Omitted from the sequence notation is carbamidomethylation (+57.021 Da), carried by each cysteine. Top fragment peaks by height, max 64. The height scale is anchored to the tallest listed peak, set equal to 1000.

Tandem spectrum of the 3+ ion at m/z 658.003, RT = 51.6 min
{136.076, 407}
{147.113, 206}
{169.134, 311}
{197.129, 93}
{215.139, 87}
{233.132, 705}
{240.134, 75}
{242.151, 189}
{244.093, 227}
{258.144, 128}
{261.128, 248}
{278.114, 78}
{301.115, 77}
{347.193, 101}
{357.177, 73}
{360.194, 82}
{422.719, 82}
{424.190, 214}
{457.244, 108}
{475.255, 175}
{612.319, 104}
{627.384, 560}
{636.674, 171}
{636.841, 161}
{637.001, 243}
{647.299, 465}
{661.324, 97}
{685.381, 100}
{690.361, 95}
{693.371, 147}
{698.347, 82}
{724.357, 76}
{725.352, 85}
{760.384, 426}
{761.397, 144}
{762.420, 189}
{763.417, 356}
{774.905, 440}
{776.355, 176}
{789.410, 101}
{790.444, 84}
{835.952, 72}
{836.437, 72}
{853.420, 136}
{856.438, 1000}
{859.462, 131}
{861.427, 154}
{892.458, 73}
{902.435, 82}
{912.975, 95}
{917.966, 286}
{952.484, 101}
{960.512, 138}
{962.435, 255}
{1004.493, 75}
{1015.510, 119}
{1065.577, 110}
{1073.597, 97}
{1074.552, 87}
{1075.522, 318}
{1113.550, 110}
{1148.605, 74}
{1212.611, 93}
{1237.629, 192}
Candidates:
  M(+15.99)LYYLRQEVIGDQAEK (confidence 99%)
Modifications: oxidation on M1 | Elemental formula: C87H138N22O28S | Theoretical neutral mass: 1970.9772 Da | Intensity explained: 49% | From protein: Chromodomain-helicase-DNA-binding protein 8 (CHD8, Q9HCK8) | Position in protein: 1583-1598 | Organism: Homo sapiens | Order taken from the database: L5-R6, Q7-E8, G11-D12, A14-E15
What each peak is: b6 (856.438), a2 (233.132), y6 (647.299), y13²⁺ (774.905), y7 (760.384), imm(Y) (136.076), b2 (261.128), internal-DQ (244.093), b3 (424.190), y1 (147.113), y4 (475.255), y12²⁺ (693.371), y8 (859.462), y2-H2O (258.144), b8 (1113.550), y4-H2O (457.244), y3 (347.193), y15²⁺ (912.975), b9 (1212.611), b2-CH4SO (197.129), b3-CH4SO (360.194), internal-GDQ (301.115), b9-CH4SO (1148.605), internal-QEV (357.177)

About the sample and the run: Source species: Homo sapiens. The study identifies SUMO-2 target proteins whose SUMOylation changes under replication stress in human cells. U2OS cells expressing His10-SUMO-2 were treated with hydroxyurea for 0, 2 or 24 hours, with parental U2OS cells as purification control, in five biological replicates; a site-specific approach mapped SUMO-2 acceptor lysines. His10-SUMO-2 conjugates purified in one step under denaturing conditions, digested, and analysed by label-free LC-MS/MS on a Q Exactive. Experimental condition: strain: U2OS; treatment: hydroxyurea; time: 24 h; extract: His10-SUMO-2 conjugate purification (denaturing). Protease used: trypsin. Precursors were fragmented using HCD.